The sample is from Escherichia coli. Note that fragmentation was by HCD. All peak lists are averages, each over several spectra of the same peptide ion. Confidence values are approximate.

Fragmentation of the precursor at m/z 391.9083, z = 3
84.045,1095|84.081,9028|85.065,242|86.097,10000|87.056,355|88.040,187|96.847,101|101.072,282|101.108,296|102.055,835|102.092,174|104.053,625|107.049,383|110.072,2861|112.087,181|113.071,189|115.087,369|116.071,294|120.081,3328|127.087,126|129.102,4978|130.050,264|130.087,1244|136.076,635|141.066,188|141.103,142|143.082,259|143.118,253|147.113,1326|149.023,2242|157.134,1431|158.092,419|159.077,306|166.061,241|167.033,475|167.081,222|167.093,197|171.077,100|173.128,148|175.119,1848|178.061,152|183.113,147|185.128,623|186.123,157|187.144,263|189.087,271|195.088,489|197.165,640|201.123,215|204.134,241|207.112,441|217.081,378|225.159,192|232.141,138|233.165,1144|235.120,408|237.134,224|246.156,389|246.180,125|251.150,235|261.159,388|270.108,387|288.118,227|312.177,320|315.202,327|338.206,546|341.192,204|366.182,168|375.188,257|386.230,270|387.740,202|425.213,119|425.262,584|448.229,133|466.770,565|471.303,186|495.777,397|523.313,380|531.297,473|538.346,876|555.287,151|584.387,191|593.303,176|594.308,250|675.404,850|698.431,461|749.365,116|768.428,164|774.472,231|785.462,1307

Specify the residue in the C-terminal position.
Residue: lysine (K).

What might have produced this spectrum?
KLFSNLRPAK (prob. 0.99)

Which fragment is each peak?
m/z 147.113: y1 +K
m/z 315.202: y3 +PA
m/z 471.303: y4 +R
m/z 584.387: y5 +L
m/z 698.431: y6 +N
m/z 785.462: y7 +S
m/z 466.770: y8²⁺ +F
m/z 523.313: y9²⁺ +L
m/z 129.102: y1-H2O
m/z 130.087: y1-NH3
m/z 201.123: y2-NH3
m/z 225.159: b2-NH3
m/z 186.123: b3-H2O²⁺
m/z 101.108: a1
m/z 386.230: precursor-NH3³⁺
m/z 84.081: K-NH3 immonium
m/z 86.097: L/I immonium
m/z 87.056: N immonium
m/z 112.087: R-NH3 immonium
m/z 120.081: F immonium

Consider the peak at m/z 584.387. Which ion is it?
m/z 584.387: y5, the last 5 residues (LRPAK), charge 1+.

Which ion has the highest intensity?
Peak m/z 86.097 -> L/I immonium: the immonium ion of leucine or isoleucine.

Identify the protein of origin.
3-isopropylmalate dehydrogenase (leuB, P30125), residues 103 to 112.

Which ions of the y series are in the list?
y1, y3, y4, y5, y6, y7, y8 and y9.